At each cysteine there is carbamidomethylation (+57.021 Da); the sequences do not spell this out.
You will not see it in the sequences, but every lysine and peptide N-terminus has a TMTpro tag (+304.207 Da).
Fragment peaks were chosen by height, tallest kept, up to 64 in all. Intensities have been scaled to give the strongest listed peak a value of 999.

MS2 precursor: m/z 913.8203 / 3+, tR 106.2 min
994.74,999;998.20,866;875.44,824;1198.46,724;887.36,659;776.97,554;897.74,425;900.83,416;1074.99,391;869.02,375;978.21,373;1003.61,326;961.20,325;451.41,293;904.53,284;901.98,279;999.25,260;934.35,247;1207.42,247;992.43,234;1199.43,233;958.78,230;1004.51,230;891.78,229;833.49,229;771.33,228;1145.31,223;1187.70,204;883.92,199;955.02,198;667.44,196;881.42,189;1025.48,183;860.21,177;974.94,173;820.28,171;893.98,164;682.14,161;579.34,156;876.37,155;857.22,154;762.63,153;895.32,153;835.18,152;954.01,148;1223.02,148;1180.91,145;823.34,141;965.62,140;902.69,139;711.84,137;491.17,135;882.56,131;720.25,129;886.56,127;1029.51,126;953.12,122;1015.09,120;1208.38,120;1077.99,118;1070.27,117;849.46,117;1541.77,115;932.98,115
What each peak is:
y3: 451.41
y7: 875.44
y8: 1003.61
y9: 1074.99
y10: 1187.70
y14: 1541.77
y14 2+: 771.33
y20 2+: 1029.51
b9: 1198.46
b12 2+: 720.25
b13 2+: 776.97
b14 2+: 833.49
b15 2+: 869.02
b16 2+: 932.98
b20 2+: 1145.31
y7 isotope: 876.37
y8 isotope: 1004.51
b9 isotope: 1199.43
Candidates, best first:
1) TFEGGGCGQPSGILAQPTLLYLR | fairly high
Intensity explained: 34%
Cleavages seen: 8 of 22
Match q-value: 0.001
Protein: DNA-dependent protein kinase catalytic subunit (PRKDC, P78527)
Taxon: Homo sapiens
Measured neutral mass: 2738.439 Da
Specificity: one end was not made by the enzyme
Order not fixed by the main ion series: T1-E3, G4-Q9, P10-G12, P17-L20, Y21-R23

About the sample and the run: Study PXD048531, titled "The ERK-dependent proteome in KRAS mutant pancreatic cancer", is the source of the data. Organism: Homo sapiens. Recorded for this sample: material: cultured cells; health: pancreatic ductal adenocarcinoma (KRAS mutant); extract: total peptides (global proteome); multiplexed conditions: SCH772984 1 uM vs vehicle (DMSO), 1 h and 24 h; fraction: 16. Enzymatic digestion was performed using trypsin. For these measurements the instrument was Orbitrap Fusion Lumos and fragmentation was done by CID. MS2 resolution: low (0.5 m/z tolerance).